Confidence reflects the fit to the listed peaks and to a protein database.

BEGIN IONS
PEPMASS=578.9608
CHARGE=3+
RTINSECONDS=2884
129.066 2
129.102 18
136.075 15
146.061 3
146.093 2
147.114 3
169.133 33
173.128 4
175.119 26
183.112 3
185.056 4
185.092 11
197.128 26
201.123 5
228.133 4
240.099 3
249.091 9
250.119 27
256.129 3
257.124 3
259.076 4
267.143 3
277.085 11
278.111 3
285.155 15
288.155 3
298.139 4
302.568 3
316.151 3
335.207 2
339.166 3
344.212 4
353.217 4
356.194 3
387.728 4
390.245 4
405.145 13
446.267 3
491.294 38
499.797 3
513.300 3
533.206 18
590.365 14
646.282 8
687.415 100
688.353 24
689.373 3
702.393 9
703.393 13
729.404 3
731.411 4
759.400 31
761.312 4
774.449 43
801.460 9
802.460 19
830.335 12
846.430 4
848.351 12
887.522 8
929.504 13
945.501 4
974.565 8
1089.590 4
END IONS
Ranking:
1. M[+15.9949]EQQIDSLSPVTSKR (0.99)
Mods: oxidation on M1 | Elemental formula: C71H123N21O27S | Calculated mass: 1733.8618 Da | Error: -0.7 ppm | Bond coverage: 12 of 14 | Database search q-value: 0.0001 | From protein: Polyribonucleotide nucleotidyltransferase (pnp, A0A4Y4B6L8) | Position in protein: 402-416 | Measured neutral mass: 1733.861 Da | Residues whose order the peaks leave open: M1-E2, S13-K14
Peak annotations:
169.13,PV-CO internal
173.13,SL-CO internal
175.12,y1
183.11,SL-H2O internal
185.09,SP internal
197.13,PV internal
201.12,SL internal
249.09,a2
257.12,QQ internal
259.08,b2-H2O
277.09,b2
288.16,SLS internal
298.14,IDS-H2O internal
316.15,IDS internal
335.21,y6-H2O++
344.21,y6++
387.73,y7++
390.25,y3
405.15,b3
491.29,y4
513.30,PVTSK internal
533.21,b4
590.37,y5
646.28,b5
687.42,y6
761.31,b6
774.45,y7
830.34,b7-H2O
848.35,b7
887.52,y8
974.57,y9
1089.59,y10

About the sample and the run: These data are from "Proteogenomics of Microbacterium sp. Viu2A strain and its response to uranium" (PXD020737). Biological source: Microbacterium sp. Conditions of this sample: strain: Viu2A. For digestion, trypsin was used. Data acquired on Q Exactive HF.